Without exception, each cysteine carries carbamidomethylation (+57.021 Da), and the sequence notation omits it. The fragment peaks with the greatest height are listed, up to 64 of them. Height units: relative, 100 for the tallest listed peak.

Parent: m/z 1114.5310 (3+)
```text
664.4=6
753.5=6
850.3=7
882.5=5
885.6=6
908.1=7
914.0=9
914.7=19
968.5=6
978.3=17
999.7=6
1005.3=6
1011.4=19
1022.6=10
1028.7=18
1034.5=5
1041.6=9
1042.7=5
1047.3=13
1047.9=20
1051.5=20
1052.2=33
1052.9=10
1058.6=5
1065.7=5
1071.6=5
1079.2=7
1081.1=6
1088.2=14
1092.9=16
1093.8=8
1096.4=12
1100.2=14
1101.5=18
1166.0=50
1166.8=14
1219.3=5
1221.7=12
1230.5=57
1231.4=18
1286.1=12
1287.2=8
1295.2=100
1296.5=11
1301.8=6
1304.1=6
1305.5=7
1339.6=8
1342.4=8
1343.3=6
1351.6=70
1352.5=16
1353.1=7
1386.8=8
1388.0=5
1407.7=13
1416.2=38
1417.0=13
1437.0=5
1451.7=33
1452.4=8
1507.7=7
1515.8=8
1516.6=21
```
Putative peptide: FYEAELEELDFQ(deam)GATEESRQHINTWVAK, probability 70%; alternatively FYEAELEELDFQGATEESRQ(deam)HINTWVAK, probability 15%; alternatively FYEAELEELDFQGATEESRQHIN(deam)TWVAK, probability 5%
These differ only in where the modification sits.
What each peak is for the first candidate: [(968.5, "y8"), (1096.4, "y9"), (1339.6, "y11"), (885.6, "y15++"), (914.0, "y16++"), (978.3, "y17++"), (1052.2, "y18++"), (1166.0, "y20++"), (1230.5, "y21++"), (1295.2, "y22++"), (1351.6, "y23++"), (1416.2, "y24++"), (1451.7, "y25++"), (1516.6, "y26++"), (753.5, "b6"), (882.5, "b7"), (1011.4, "b8"), (1515.8, "b12"), (1221.7, "y21-H2O++ or b10-H2O")]

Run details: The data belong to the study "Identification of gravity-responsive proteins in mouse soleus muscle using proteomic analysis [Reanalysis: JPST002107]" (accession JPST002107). The sample was taken from Mus musculus. Cleavage enzyme: trypsin. Data were collected with CID fragmentation on LTQ Orbitrap Elite. Fragment m/z values are accurate only to about 0.5.